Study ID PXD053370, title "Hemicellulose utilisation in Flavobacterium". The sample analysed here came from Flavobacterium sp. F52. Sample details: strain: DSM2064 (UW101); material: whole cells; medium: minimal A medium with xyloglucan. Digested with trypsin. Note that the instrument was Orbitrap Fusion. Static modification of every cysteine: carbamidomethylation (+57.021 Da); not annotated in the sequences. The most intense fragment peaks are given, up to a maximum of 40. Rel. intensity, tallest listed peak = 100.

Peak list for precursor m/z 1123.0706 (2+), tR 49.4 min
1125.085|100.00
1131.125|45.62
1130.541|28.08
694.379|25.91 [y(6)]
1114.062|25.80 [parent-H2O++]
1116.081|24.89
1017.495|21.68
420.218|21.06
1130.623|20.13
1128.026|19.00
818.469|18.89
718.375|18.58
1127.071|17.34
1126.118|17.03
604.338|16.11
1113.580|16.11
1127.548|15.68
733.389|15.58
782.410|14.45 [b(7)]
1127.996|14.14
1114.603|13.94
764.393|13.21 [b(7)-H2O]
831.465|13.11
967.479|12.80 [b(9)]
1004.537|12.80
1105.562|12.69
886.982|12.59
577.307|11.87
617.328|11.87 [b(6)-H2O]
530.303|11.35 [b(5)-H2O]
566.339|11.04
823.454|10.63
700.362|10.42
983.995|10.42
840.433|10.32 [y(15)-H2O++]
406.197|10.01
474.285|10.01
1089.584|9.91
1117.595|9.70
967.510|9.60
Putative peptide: VIFSTSFGQEDQVITDFIAK (weak)
Precursor neutral mass: 2244.127 Da